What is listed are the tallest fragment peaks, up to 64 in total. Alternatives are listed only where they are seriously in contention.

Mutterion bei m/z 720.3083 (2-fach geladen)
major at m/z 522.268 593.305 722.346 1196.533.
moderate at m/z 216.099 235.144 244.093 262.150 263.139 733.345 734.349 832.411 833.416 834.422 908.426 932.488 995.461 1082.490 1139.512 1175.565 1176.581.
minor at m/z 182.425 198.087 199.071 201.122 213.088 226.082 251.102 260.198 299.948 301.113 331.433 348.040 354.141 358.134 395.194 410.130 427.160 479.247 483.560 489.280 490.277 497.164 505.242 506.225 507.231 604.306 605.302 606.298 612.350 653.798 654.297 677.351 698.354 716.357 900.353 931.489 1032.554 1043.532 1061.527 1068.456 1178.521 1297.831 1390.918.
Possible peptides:
  N(deam)QGGSSWEAPYSR	uncertain, 55%
  NQ(deam)GGSSWEAPYSR	outside chance, 30%
The site of the modification is ambiguous.
Organism: Homo sapiens; Observed mass: 1438.602 Da
Fragment matches, assuming the first: 262.15 [y2], 522.27 [y4], 593.31 [y5], 722.35 [y6], 908.43 [y7], 995.46 [y8], 1082.49 [y9], 1139.51 [y10], 1196.53 [y11], 244.09 [b2], 301.11 [b3], 358.13 [b4], 505.24 [y4-17], 1178.52 [y11-18], 653.80 [y12-18(2+)], 226.08 [b2-18], 427.16 [b5-18], 900.35 [b9-18], 216.10 [a2], 251.10 [internal-YS], 654.30 [y12-18(2+) iso1]

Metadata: The biological material was derived from Homo sapiens. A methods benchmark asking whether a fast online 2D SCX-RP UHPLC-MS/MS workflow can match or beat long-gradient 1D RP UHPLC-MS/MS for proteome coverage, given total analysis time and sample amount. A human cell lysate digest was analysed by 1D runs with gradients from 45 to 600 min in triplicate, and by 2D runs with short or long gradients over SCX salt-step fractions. Recorded for this sample: run type: fraction series; material: cell lysate tryptic digest; method: 2D SCX-RP UHPLC-MS/MS, short gradients; fraction: SCX 5 mM salt step. enzyme=trypsin. The data were collected using HCD fragmentation.